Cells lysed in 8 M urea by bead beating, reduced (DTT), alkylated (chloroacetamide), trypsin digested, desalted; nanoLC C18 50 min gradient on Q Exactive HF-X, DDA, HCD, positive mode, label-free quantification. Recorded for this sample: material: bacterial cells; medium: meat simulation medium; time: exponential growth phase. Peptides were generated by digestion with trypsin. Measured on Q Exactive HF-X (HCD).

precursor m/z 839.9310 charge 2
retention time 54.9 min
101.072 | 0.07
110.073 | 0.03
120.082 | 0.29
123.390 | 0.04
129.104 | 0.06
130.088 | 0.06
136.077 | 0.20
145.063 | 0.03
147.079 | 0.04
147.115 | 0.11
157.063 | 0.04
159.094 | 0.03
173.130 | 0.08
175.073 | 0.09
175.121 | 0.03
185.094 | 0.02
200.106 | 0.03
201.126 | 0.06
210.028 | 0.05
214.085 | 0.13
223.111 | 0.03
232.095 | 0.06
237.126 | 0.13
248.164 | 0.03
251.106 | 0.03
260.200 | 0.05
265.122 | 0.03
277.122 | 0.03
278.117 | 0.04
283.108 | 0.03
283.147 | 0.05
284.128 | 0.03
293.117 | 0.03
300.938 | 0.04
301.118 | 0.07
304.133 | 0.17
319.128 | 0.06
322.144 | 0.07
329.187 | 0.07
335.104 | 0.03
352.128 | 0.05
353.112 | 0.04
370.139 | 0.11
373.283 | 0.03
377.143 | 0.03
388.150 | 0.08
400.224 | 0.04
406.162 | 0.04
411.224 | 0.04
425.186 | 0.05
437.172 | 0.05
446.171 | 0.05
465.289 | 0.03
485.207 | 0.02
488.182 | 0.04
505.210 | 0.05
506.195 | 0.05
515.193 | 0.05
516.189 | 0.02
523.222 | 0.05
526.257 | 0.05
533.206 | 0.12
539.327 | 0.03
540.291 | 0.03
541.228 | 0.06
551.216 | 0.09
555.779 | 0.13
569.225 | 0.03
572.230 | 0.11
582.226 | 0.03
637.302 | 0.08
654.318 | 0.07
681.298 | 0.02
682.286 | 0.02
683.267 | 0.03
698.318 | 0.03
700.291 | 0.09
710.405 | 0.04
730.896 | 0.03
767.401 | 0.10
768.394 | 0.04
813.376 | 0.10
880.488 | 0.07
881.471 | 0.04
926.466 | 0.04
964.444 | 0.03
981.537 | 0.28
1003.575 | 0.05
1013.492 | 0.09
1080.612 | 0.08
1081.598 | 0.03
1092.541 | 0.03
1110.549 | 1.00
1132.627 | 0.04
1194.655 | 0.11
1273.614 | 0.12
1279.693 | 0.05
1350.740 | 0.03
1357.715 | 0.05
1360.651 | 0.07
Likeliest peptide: SSFYNVTLIQDYTK - 99%
Formula: C77H115N17O25 | Error: +13.4 ppm | Intensity explained: 32% | Backbone bonds with an ion: 12 of 13 | Observed mass: 1677.847 Da
Fragment matches: 147.115 is y1; 248.164 is y2; 411.224 is y3; 526.257 is y4; 654.318 is y5; 767.401 is y6; 880.488 is y7; 981.537 is y8; 1080.612 is y9; 1194.655 is y10; 1357.715 is y11; 175.073 is b2; 322.144 is b3; 485.207 is b4; 698.318 is b6; 129.104 is y1-18; 130.088 is y1-17; 157.063 is b2-18; 304.133 is b3-18; 582.226 is b5-17; 681.298 is b6-17; 147.079 is a2; 425.186 is internal FYN; 101.072 is immonium Q; 120.082 is immonium F; 136.077 is immonium Y